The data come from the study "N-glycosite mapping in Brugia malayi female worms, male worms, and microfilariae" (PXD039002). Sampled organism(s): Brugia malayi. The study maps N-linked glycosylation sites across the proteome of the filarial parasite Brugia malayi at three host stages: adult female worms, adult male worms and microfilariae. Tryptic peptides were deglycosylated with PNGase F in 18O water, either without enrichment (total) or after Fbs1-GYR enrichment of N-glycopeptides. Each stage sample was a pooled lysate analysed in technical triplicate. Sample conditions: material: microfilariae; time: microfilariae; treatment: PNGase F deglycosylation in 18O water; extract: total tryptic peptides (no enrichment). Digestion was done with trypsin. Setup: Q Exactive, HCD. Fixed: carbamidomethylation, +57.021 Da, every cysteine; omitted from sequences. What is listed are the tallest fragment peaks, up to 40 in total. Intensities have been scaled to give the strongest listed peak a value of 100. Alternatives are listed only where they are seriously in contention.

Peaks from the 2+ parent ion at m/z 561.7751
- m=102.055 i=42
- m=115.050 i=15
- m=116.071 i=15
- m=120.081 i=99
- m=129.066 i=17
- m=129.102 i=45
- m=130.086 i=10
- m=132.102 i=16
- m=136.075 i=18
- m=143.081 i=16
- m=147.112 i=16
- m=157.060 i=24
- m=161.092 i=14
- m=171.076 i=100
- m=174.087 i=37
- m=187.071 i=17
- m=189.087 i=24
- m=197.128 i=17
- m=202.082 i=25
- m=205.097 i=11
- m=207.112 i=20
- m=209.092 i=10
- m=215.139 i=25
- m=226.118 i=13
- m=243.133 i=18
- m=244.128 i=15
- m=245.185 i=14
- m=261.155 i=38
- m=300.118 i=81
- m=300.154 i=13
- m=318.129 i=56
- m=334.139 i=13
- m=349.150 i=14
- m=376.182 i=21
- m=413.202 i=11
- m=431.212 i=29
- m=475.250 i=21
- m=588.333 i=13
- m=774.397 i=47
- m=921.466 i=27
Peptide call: NSFGEIVDNK [99%]
Elemental formula: C48H75N13O18
Mass error: +0.3 ppm
Protein match: Bm6045, isoform b (Bm6591, A0A1P6C8F6)
Order not fixed by the main ion series: N1-S2, G4-E5
Peak annotations: 102.055 = E immonium; 120.081 = F immonium; 129.102 = y1-H2O; 130.086 = y1-NH3; 147.112 = y1; 174.087 = a2; 202.082 = b2; 244.128 = y2-NH3; 261.155 = y2; 300.154 = int. GEI; 334.139 = int. FGE; 349.150 = b3; 376.182 = y3; 475.250 = y4; 588.333 = y5; 774.397 = y7; 921.466 = y8